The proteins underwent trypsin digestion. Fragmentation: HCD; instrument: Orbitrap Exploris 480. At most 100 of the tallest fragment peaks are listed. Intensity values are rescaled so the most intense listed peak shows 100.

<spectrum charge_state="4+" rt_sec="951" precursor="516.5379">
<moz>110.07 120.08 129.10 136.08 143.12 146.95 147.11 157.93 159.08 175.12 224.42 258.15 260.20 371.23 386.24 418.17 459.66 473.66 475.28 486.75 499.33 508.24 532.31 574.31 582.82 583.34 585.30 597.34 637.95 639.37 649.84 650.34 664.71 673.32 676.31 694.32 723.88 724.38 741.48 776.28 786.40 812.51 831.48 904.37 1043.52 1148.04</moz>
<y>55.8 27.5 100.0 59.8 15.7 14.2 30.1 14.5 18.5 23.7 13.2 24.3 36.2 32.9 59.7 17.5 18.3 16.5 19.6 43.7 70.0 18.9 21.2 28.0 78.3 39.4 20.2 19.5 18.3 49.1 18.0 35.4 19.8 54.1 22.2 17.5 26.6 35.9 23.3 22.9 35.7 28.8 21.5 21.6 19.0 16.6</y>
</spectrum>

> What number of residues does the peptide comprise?
It contains 21 residues.

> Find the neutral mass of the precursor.
It is 2062.122 Da, since (m/z − 1.00728) × 4 gives that value.

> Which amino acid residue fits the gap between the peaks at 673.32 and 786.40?
That is a gap of 113.08, so it matches leucine or isoleucine (L/I) (residue mass 113.08).

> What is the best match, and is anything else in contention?
1. ASDKAAELLTNHAGLGKPAAK, probability 99%

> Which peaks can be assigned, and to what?
110.07  imm. H
129.10  y1-H2O
147.11  y1
159.08  b2
371.23  y8 2+
386.24  y4
475.28  y10 2+
532.31  y11 2+
574.31  y12-NH3 2+
582.82  y12 2+
597.34  y18 3+
639.37  y13 2+
664.71  y20 3+
673.32  b7
741.48  y8
786.40  b8
812.51  y9
831.48  y17 2+